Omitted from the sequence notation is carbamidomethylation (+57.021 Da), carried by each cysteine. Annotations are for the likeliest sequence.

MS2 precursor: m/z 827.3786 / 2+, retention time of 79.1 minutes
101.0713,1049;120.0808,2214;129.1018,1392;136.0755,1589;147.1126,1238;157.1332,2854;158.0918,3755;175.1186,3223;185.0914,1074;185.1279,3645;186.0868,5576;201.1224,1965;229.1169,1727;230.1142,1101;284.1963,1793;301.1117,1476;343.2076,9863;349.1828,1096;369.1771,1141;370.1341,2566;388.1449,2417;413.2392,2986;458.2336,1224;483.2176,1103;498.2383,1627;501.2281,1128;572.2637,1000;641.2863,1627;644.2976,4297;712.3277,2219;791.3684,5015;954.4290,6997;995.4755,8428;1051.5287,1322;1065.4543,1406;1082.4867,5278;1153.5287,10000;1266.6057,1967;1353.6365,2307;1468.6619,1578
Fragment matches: y_1 +R = 175.1186 | y_3 +PA = 343.2076 | y_4 +D = 458.2336 | y_6 +GE = 644.2976 | y_7 +F = 791.3684 | y_8 +Y = 954.4290 | y_9 +Q = 1082.4867 | y_10 +A = 1153.5287 | y_11 +L = 1266.6057 | y_12 +S = 1353.6365 | y_13 +D = 1468.6619 | b_2 +NA = 186.0868 | b_3 +D = 301.1117 | b_4 +S = 388.1449 | b_5 +L = 501.2281 | b_6 +A = 572.2637 | y_9-NH3 = 1065.4543 | b_4-H2O = 370.1341 | b_5-H2O = 483.2176 | a_2 = 158.0918 | int(LA-CO) = 157.1332 | int(LA) = 185.1279 | int(SL) = 201.1224 | imm. Q = 101.0713 | imm. F = 120.0808 | imm. Y = 136.0755
Peptide: NADSLAQYFGEDPAR [confident, 99%]
Modified residues: none | Matched intensity: 75% | Cleavages seen: 11 of 14 | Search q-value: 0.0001 | Measured neutral mass: 1652.743 Da

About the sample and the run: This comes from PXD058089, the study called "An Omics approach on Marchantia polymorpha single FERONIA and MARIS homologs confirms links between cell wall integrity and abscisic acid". Species of origin: Marchantia polymorpha. The sample: run type: fraction series; material: thallus with rhizoids; pooled conditions: Tak-1, Tak-2, Mpfer-1, Mpmri-1; extract: strong cation exchange fractionation; fraction: SCX fraction 6. Proteins were proteolysed with trypsin. The instrument was Q Exactive Plus, and the fragmentation method was HCD.